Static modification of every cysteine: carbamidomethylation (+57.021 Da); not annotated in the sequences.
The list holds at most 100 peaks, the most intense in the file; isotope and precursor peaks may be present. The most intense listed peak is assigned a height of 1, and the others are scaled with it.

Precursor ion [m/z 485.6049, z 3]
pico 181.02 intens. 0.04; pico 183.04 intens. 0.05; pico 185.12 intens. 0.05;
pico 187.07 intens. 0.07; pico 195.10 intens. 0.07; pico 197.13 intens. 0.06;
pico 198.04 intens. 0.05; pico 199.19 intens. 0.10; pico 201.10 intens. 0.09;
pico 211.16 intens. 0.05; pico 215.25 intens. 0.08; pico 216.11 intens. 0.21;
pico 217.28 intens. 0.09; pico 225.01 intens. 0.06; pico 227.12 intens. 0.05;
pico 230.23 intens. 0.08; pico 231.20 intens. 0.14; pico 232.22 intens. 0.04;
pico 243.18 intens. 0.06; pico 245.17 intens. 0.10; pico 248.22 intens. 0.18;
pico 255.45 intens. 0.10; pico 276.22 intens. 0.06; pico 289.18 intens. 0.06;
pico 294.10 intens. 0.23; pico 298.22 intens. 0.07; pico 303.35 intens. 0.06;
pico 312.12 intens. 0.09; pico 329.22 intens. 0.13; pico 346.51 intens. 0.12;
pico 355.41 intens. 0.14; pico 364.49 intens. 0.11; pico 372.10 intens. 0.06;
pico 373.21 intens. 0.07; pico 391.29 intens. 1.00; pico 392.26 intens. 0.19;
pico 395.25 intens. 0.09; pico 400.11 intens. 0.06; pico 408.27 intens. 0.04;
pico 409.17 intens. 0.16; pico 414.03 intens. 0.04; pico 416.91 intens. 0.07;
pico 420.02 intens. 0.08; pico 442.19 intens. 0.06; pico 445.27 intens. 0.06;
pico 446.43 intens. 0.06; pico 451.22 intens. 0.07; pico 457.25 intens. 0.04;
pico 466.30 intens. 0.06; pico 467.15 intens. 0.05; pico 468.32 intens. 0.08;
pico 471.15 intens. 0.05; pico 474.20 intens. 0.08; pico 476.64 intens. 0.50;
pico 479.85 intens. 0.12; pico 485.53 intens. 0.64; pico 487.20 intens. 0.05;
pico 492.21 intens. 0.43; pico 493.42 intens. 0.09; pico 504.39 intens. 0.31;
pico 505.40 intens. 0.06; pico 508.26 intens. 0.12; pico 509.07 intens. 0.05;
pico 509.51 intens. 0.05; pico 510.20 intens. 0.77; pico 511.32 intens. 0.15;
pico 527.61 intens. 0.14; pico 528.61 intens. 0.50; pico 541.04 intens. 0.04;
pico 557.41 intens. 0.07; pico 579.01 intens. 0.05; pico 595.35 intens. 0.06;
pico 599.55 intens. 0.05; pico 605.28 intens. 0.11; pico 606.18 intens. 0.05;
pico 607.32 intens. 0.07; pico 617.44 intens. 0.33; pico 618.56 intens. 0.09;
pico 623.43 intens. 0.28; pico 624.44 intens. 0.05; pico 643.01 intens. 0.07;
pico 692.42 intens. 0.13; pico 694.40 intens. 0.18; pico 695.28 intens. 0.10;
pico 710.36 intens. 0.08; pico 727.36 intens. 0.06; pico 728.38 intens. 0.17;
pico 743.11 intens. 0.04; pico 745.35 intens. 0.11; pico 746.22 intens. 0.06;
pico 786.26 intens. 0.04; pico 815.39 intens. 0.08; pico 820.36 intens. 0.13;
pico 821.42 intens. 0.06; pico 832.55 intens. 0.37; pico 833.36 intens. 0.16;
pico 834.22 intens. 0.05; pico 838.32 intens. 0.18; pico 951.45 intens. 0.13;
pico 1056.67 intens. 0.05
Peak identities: 195.10 = b(2), 294.10 = y(2) or b(3), 312.12 = b(6) 2+, 391.29 = y(3), 392.26 = y(3) isotope, 409.17 = b(4), 416.91 = y(7) 2+, 476.64 = b(9) 2+, 479.85 = prec-H2O 3+, 492.21 = b(5)-H2O, 504.39 = y(4), 505.40 = y(4) isotope, 510.20 = b(5), 511.32 = b(5) isotope, 605.28 = b(6)-H2O, 606.18 = b(6)-H2O isotope, 617.44 = y(5), 618.56 = y(5) isotope, 623.43 = b(6), 624.44 = b(6) isotope, 710.36 = b(7), 745.35 = y(6), 746.22 = y(6) isotope, 820.36 = b(8)-H2O, 832.55 = y(7), 833.36 = y(7) isotope, 838.32 = b(8), 951.45 = b(9)
Peptide: HGVN[+0.9840]TISQIIPFK (90%)
Chemical formula: C67H107N17O19 | Share of listed intensity explained: 49% | Backbone bonds with an ion: 8 of 12 | Protein's organism: Mus musculus | Measured neutral mass: 1453.793 Da

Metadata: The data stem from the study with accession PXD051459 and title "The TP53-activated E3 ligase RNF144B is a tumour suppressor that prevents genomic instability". The origin of the sample is Mus musculus. The sample: material: oncogene-expressing (E1A, HRas G12V) mouse embryonic fibroblasts; genotype: Rnf144b knockdown (shRNA); medium: DMEM with 10% FBS. Protein digestion was performed with trypsin. The spectra come from Orbitrap Eclipse, and fragmentation was by HCD. The fragment scans are low resolution (about ±0.5 m/z).